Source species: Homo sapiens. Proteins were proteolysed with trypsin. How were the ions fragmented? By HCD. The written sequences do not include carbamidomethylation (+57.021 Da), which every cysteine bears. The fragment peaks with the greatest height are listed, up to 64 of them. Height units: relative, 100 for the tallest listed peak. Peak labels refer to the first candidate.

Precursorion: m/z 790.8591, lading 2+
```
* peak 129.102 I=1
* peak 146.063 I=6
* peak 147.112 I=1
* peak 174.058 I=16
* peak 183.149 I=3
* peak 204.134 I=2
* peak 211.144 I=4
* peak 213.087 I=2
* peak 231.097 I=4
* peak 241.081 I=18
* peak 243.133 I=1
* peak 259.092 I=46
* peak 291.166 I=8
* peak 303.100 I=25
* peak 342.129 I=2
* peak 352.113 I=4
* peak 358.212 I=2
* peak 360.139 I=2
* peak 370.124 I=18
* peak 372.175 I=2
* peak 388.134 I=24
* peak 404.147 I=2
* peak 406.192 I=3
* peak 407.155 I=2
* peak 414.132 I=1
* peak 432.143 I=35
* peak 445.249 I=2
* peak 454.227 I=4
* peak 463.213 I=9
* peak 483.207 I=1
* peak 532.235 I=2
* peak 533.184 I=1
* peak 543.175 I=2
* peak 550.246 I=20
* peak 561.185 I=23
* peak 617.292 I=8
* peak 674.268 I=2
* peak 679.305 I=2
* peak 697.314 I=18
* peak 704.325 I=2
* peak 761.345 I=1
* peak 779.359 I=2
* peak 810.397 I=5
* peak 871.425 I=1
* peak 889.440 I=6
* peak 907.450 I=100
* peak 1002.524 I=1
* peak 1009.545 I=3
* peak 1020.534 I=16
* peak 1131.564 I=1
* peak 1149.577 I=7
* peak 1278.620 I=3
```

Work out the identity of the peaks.
y1 (147.112), y2 (204.134), y3 (291.166), y4 (406.192), y5 (463.213), y6 (550.246), y7 (697.314), y8 (810.397), y9 (907.450), y9(2+) (454.227), y10 (1020.534), y11 (1149.577), y12 (1278.620), b1 (174.058), b2 (303.100), b3 (432.143), b4 (561.185), b5 (674.268), y1-H2O (129.102), y6-H2O (532.235), y7-H2O (679.305), y9-H2O (889.440), y10-H2O (1002.524), y11-H2O (1131.564), b3-H2O (414.132), b4-H2O (543.175), a1 (146.063), a3 (404.147), internal LP-CO (183.149), internal LP (211.144), internal EE-CO (231.097), internal EE-H2O (241.081), internal EL (243.133), internal EE (259.092), internal PLF (358.212), internal EEE-H2O (370.124), internal EEL (372.175), internal EEE (388.134), internal FSGD (407.155), internal PLFSGD (617.292)

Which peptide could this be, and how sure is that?
[Acetyl]-MEEELPLFSGDSGK
Est. probability: 0.99
Alternative assignments: -

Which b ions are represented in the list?
b1, b2, b3, b4 and b5.

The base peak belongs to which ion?
Ion y9 is the peak at m/z 907.450: the last 9 residues (PLFSGDSGK), charge 1+.

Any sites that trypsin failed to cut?
None.